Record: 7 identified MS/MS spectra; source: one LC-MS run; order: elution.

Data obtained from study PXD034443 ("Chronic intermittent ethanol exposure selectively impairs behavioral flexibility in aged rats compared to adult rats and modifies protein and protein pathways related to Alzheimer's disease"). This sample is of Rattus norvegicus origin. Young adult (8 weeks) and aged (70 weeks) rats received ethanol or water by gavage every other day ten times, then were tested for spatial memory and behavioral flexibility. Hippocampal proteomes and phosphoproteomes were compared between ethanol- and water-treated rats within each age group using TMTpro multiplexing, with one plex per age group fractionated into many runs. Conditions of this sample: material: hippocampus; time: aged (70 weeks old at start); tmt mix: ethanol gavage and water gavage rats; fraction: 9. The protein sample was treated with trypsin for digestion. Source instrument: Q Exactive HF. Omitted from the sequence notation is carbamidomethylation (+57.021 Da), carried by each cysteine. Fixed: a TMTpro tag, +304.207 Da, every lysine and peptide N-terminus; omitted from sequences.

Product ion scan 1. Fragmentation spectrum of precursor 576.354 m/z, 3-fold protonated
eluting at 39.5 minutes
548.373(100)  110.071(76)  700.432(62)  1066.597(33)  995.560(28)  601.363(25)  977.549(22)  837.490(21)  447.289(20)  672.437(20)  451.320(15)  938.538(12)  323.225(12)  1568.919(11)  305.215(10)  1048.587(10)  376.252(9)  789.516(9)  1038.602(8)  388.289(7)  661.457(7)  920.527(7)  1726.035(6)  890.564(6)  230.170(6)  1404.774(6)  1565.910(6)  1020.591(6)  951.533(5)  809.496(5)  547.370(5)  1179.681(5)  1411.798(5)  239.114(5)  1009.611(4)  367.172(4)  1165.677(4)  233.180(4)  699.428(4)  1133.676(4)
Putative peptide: AAPGVHTGAIPK (confidence 0.99)
Species: Rattus norvegicus; Residues whose order the peaks leave open: P3-G4
Ions assigned: {"548.373": "y2", "110.071": "imm H", "700.432": "b5", "1066.597": "b9", "995.560": "b8", "601.363": "b4", "977.549": "b8-H2O", "837.490": "b6", "447.289": "b2", "672.437": "a5", "451.320": "y1", "938.538": "b7", "305.215": "cleaved tag", "1048.587": "b9-H2O", "376.252": "b1", "789.516": "y5", "1038.602": "a9", "661.457": "y3", "920.527": "b7-H2O", "890.564": "y6", "809.496": "a6", "1179.681": "b10", "239.114": "internal HT", "1009.611": "y7-H2O", "367.172": "internal HTGA"}

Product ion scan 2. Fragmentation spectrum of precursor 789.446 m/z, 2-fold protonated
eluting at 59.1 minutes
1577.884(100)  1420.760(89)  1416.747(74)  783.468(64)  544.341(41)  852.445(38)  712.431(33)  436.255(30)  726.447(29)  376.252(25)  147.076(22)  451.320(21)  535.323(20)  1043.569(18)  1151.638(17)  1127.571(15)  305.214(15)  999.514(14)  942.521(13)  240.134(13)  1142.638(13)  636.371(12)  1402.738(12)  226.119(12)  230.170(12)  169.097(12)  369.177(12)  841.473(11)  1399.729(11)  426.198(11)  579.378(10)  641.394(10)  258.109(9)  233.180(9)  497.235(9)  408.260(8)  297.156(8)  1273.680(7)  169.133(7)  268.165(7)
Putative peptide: MVTTDFQK (confidence 0.99)
Residues whose order the peaks leave open: none
Ions assigned: {"1577.884": "precursor", "852.445": "b5", "436.255": "b1", "726.447": "y3", "451.320": "y1", "535.323": "b2", "1043.569": "y6", "1127.571": "b7", "305.214": "cleaved tag", "999.514": "b6", "942.521": "y5", "1142.638": "y7", "636.371": "b3", "841.473": "y4", "579.378": "y2", "408.260": "a1"}

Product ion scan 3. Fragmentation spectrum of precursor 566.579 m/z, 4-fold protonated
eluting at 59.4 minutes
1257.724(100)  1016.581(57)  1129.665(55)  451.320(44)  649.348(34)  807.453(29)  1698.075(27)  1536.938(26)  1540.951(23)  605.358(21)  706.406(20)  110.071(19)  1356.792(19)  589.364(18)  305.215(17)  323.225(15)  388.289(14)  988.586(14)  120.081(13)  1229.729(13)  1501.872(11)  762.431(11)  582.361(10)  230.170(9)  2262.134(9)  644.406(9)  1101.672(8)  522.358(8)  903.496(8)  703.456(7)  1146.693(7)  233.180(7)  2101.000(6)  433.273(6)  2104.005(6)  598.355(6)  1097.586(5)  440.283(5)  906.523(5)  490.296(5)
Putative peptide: QTDIPNKFEMK (confidence 0.99)
Residues whose order the peaks leave open: T2-D3, P5-E9
Ions assigned: {"451.320": "y1", "649.348": "b3", "305.215": "cleaved tag", "120.081": "imm F", "1501.872": "y7", "762.431": "b4", "582.361": "y2", "433.273": "b1"}

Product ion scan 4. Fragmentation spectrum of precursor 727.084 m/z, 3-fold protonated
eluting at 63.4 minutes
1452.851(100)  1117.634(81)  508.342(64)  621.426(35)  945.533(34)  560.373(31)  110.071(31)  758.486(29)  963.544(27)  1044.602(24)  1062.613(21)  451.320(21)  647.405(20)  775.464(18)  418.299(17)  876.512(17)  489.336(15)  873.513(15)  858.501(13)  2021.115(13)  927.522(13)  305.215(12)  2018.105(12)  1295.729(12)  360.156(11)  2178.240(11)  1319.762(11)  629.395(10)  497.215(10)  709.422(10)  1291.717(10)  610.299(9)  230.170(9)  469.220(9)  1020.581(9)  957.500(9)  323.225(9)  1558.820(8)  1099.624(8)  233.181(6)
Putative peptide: IAASQTSVPFDHLGK (confidence 0.99)
Species: Rattus norvegicus; Residues whose order the peaks leave open: none
Ions assigned: {"1117.634": "y7", "508.342": "y2", "621.426": "y3", "945.533": "b7-H2O", "560.373": "b3", "110.071": "imm H", "758.486": "y4", "963.544": "b7", "1044.602": "b8-H2O", "1062.613": "b8", "451.320": "y1", "647.405": "b4", "775.464": "b5", "418.299": "b1", "876.512": "b6", "489.336": "b2", "873.513": "y5", "858.501": "b6-H2O", "305.215": "cleaved tag", "360.156": "internal PFD", "629.395": "b4-H2O", "497.215": "internal PFDH", "610.299": "internal PFDHL", "1020.581": "y6", "1558.820": "b12", "1099.624": "y7-H2O"}

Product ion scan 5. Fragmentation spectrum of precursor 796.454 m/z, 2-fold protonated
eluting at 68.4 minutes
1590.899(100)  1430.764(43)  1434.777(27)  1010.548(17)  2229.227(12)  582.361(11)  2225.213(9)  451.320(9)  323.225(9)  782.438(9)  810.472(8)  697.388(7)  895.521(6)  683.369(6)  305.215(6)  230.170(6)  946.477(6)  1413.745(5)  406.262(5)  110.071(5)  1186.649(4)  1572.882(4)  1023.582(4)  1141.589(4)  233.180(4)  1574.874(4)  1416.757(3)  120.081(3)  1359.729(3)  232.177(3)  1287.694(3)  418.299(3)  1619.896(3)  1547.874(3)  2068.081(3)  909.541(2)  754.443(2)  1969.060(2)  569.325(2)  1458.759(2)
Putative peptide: TYNVLDMK (confidence 0.99)
Residues whose order the peaks leave open: none
Ions assigned: {"1010.548": "b6", "582.361": "y2", "451.320": "y1", "782.438": "b4", "810.472": "y4", "697.388": "y3", "895.521": "b5", "683.369": "b3", "305.215": "cleaved tag", "406.262": "b1", "1186.649": "y7", "1023.582": "y6", "1141.589": "b7", "909.541": "y5", "754.443": "a4", "569.325": "b2"}

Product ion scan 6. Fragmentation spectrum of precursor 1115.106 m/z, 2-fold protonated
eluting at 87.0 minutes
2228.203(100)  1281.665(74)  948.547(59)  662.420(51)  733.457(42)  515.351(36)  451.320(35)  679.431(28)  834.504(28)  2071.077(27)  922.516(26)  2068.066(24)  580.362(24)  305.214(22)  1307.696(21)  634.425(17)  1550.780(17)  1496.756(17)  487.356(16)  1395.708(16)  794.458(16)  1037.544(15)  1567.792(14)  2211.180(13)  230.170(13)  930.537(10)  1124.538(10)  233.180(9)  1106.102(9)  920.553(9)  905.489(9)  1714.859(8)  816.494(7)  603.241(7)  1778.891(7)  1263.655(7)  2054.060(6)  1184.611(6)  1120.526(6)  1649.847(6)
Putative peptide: PLFATNPFDQDVEK (confidence 0.99)
Species: Rattus norvegicus; Residues whose order the peaks leave open: P1-L2
Ions assigned: {"1281.665": "y8", "948.547": "b6", "662.420": "b3", "733.457": "b4", "515.351": "b2", "451.320": "y1", "679.431": "y3", "834.504": "b5", "922.516": "y5", "580.362": "y2", "305.214": "cleaved tag", "1307.696": "b9", "634.425": "a3", "1550.780": "b11", "1496.756": "y10", "487.356": "a2", "1395.708": "y9", "794.458": "y4", "1037.544": "y6", "1567.792": "y11", "930.537": "b6-H2O", "1106.102": "precursor-H2O++", "920.553": "a6", "905.489": "y5-NH3", "1714.859": "y12", "816.494": "b5-H2O", "603.241": "internal PFDQD", "1778.891": "b13", "1263.655": "y8-H2O", "1184.611": "y7", "1649.847": "b12"}

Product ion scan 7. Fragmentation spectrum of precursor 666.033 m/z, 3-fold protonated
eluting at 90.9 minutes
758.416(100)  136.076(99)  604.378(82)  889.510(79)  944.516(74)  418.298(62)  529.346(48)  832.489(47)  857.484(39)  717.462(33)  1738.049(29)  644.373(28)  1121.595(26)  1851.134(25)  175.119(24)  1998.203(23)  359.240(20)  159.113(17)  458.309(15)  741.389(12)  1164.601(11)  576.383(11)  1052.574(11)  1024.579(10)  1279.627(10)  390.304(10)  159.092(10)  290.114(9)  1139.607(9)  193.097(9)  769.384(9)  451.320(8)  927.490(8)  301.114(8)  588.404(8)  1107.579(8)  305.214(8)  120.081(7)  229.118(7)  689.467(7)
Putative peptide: LWLDGYSVNDAVALR (confidence 0.99)
Species: Rattus norvegicus; Residues whose order the peaks leave open: A13-L14
Ions assigned: {"758.416": "y7", "136.076": "imm Y", "604.378": "b2", "889.510": "b5", "944.516": "y9", "418.298": "b1", "529.346": "y5", "832.489": "b4", "857.484": "y8", "717.462": "b3", "644.373": "y6", "1121.595": "b7-H2O", "175.119": "y1", "359.240": "y3", "458.309": "y4", "741.389": "y7-NH3", "1164.601": "y11", "576.383": "a2", "1052.574": "b6", "1024.579": "a6", "1279.627": "y12", "390.304": "a1", "159.092": "imm W", "1139.607": "b7", "927.490": "y9-NH3", "301.114": "internal NDA", "1107.579": "y10", "305.214": "cleaved tag", "229.118": "internal LD", "689.467": "a3"}